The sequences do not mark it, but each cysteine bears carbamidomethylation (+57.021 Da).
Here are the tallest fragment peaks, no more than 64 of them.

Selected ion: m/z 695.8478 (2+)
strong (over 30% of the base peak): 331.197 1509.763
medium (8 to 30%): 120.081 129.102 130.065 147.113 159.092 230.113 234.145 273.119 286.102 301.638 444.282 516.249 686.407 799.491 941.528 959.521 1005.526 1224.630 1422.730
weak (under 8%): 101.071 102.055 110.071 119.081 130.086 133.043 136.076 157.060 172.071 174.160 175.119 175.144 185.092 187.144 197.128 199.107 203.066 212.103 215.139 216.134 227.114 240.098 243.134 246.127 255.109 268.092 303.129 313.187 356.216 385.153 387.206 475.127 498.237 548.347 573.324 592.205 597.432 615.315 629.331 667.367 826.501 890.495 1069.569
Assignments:
ion	m/z
immonium Q	101.071
immonium E	102.055
y1-H2O	129.102
y1-NH3	130.086
immonium C(cam)	133.043
y1	147.113
internal-PS	185.092
b2	203.066
internal-TQ-H2O	212.103
internal-LE-CO	215.139
y2-H2O	216.134
internal-TQ	230.113
y2	234.145
internal-LE	243.134
b3-H2O	286.102
y3-H2O	313.187
y3	331.197
internal-LLE	356.216
internal-CLL	387.206
y4	444.282
internal-CLLE	516.249
y5	573.324
b5	592.205
y11-H2O 2+	629.331
y6	686.407
y7	799.491
y8	959.521
y9-H2O	1069.569
What it could be:
1. DSTQCLLEIPSK	high
Modifications: only the fixed ones; Elemental formula: C58H99N15O22S; Theoretical neutral mass: 1389.6810 Da; Cleavages seen: 9 of 11; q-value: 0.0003; Precursor neutral mass: 1389.681 Da; Residues the ladder does not order: D1-S2, T3-Q4

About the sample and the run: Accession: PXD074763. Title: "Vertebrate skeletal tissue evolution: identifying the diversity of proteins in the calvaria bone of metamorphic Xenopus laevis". The sample under study is from Xenopus laevis. The sample: material: calvaria bone (frontoparietal); time: stage NF60 (metamorphic tadpole). Digestion protease: trypsin. MS instrument: Q Exactive HF-X. Note that fragments of known charge are reported as if singly charged.